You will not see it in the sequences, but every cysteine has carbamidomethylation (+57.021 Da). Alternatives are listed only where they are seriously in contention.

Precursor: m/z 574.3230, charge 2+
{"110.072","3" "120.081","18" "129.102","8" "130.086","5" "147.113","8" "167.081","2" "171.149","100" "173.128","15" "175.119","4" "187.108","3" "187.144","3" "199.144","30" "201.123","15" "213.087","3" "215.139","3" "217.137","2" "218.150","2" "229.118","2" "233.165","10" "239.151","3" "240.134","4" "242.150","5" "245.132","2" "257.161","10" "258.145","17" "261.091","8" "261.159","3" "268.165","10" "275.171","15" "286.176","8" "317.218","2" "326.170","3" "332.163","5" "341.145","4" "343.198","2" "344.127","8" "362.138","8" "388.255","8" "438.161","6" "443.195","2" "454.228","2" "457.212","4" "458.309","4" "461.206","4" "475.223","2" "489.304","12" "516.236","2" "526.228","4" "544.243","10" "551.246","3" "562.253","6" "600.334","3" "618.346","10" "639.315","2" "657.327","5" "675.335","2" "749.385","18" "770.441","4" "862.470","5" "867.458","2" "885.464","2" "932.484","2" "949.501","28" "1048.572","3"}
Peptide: VVSLMETIQK
Assignment confidence: secure
Modified residues: none; Chemical formula: C50H90N12O16S; Theoretical neutral mass: 1146.6318 Da; Precursor mass error: -0.3 ppm; Matched intensity: 76%; Bonds covered: 9 of 9; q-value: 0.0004; Protein: Sulfiredoxin (LOC118262923, A0A2H1VBY6); Residues: 52-61; Neutral mass: 1146.631 Da; Residues whose order the peaks leave open: none
Assigned peaks: 171.149 a2, 199.144 b2, 949.501 y8, 749.385 y6, 258.145 y2-NH3, 173.128 internal SL-CO, 201.123 internal SL, 275.171 y2, 489.304 y4, 268.165 b3-H2O, 257.161 y2-H2O, 618.346 y5, 147.113 y1, 129.102 y1-H2O, 261.091 internal ME, 362.138 internal MET, 388.255 y3, 286.176 b3, 344.127 internal MET-H2O, 862.470 y7, 130.086 y1-NH3, 242.150 internal IQ, 332.163 internal SLM, 461.206 internal SLME, 187.108 internal VS, 187.144 internal TI-CO, 600.334 y5-H2O, 1048.572 y9, 215.139 internal TI, 475.223 internal LMET, 932.484 y8-NH3, 343.198 internal TIQ, 245.132 internal LM, 217.137 internal LM-CO

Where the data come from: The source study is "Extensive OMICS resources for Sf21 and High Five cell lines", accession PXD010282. Species in the dataset: Spodoptera frugiperda and Trichoplusia ni. Experimental condition: strain: Sf21; material: cells; extract: tryptic peptides, high pH reversed-phase prefractionated; method: MaxQuant Andromeda peak list, HCD FTMS. The enzyme used for digestion was trypsin. Fragments with a clear isotope pattern were recalculated as singly charged ions.